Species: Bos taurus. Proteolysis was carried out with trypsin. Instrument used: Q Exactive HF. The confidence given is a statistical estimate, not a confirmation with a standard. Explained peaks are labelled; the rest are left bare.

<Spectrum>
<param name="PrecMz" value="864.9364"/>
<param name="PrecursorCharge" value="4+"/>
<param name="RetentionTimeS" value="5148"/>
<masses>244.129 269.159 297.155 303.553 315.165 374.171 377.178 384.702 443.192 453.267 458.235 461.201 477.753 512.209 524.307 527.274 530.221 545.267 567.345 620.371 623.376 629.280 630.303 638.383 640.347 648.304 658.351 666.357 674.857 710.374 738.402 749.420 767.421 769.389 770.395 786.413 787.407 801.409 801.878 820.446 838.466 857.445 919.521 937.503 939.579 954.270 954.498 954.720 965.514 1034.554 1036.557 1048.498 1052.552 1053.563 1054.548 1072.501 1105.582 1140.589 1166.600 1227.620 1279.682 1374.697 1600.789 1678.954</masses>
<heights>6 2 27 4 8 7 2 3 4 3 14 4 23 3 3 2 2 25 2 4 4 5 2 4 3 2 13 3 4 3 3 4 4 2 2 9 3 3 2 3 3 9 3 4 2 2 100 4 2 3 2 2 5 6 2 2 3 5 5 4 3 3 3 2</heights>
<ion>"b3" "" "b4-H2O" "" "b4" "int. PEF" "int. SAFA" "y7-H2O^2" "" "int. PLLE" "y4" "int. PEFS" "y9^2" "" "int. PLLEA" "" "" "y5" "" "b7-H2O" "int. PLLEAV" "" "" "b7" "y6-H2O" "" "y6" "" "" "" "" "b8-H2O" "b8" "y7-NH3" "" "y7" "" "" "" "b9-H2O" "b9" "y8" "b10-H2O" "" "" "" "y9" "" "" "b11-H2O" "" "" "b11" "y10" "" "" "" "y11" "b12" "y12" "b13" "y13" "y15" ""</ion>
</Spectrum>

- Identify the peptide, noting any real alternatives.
  AATAPLLEAVDNLSAFASNPEFSSVPAQISPEGR
Assignment confidence: very high, 99%